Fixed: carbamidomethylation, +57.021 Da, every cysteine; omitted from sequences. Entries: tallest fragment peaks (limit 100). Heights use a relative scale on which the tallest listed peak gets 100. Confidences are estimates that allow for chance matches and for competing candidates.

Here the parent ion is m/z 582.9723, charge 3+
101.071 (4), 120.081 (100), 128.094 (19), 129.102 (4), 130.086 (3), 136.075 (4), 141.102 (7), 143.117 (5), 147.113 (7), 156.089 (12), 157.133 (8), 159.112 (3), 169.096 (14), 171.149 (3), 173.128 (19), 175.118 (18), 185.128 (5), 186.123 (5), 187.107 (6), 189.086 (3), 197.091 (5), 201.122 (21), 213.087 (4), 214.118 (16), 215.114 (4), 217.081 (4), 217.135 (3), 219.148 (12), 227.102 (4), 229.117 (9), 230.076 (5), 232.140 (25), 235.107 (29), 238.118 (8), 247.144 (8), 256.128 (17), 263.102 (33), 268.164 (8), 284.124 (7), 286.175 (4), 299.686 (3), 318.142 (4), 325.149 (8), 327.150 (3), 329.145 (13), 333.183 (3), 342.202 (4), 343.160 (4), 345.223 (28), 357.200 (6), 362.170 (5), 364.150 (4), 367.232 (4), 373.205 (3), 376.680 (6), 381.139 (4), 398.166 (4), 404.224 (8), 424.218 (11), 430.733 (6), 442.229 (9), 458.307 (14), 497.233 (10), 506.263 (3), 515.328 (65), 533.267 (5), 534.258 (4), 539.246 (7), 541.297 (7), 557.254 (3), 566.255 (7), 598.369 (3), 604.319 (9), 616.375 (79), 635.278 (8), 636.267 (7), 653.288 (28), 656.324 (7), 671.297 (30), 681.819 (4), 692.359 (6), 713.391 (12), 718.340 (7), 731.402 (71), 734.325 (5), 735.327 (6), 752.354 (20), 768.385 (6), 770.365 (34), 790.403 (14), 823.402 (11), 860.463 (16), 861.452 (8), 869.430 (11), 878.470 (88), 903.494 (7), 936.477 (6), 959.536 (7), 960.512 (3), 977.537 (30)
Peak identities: 175.118 (y1) | 232.140 (y2) | 345.223 (y3) | 458.307 (y4) | 515.328 (y5) | 616.375 (y6) | 731.402 (y7) | 878.470 (y8) | 977.537 (y9) | 214.118 (b2) | 329.145 (b3) | 497.233 (b5) | 671.297 (b7) | 770.365 (b8) | 869.430 (b9) | 215.114 (y2-17) | 598.369 (y6-18) | 299.686 (y6-18^2+) | 713.391 (y7-18) | 357.200 (y7-18^2+) | 860.463 (y8-18) | 861.452 (y8-17) | 430.733 (y8-18^2+) | 959.536 (y9-18) | 960.512 (y9-17) | 197.091 (b2-17) | 566.255 (b6-18) | 653.288 (b7-18) | 752.354 (b8-18) | 186.123 (a2) | 141.102 (int(PA-28)) | 159.112 (int(SV-28)) | 169.096 (int(PA)) | 187.107 (int(SV)) | 189.086 (int(DT-28)) | 213.087 (int(DP)) | 217.081 (int(DT)) | 219.148 (int(VF-28)) | 230.076 (int(ND)) | 235.107 (int(FD-28)) | 238.118 (int(PAS-18)) | 247.144 (int(VF)) | 256.128 (int(PAS)) | 263.102 (int(FD)) | 268.164 (int(SVV-18)) | 284.124 (int(DPA)) | 286.175 (int(SVV)) | 343.160 (int(PASS)) | 362.170 (int(VFD)) | 364.150 (int(FDT)) | 373.205 (int(SSVV)) | 398.166 (int(NDPA)) | 442.229 (int(PASSV)) | 541.297 (int(PASSVV)) | 120.081 (Imm-F)
Peptide: VNDPASSVVFDTGLIGR (high)
Molecular formula: C76H123N21O26
Backbone bonds with an ion: 13 of 16
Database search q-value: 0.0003
Order not shown by the fragments: V1-N2, P4-A5
Likely also present: DIIMVSDMIK (2+, m/z 582.80): 147.113 (y1) | 229.117 (b2) | 342.202 (b3) | 506.263 (y4) | 692.359 (y6) | 823.402 (y7)

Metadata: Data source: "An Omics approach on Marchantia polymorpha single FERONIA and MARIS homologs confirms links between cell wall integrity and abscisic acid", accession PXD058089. Sample origin: Marchantia polymorpha. Digestion was done with trypsin. Note that the data were acquired on Q Exactive Plus with HCD fragmentation.